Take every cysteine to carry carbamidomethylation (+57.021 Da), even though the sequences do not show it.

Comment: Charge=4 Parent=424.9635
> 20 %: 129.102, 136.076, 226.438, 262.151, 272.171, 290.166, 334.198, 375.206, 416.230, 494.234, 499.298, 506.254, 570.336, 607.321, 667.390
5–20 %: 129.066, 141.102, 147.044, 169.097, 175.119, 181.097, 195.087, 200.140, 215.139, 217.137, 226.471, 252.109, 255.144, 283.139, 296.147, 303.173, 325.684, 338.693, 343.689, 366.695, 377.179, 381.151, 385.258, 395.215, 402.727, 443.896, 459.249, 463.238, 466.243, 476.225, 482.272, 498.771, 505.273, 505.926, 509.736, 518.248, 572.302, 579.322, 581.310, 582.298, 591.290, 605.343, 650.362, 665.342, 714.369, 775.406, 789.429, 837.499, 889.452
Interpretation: YQELKQECIKDSR 99%
Modifications: only the fixed ones | Theoretical neutral mass: 1695.8250 Da | Precursor error: -0.1 ppm | Bond coverage: 6 of 12 | Taxon: Homo sapiens | Observed mass: 1695.825 Da | Order taken from the database: Y1-L4, Q6-I9
Ions assigned:
136.076: imm. Y
262.151: y2
175.119: y1
505.273: y4
377.179: y3
582.298: y9²⁺
509.736: y8-NH3²⁺
518.248: y8²⁺
169.097: y4³⁺

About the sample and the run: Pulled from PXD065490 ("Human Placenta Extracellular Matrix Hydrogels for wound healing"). The sample analysed here came from Homo sapiens. Protease used: trypsin. For these measurements the instrument was Orbitrap Exploris 480.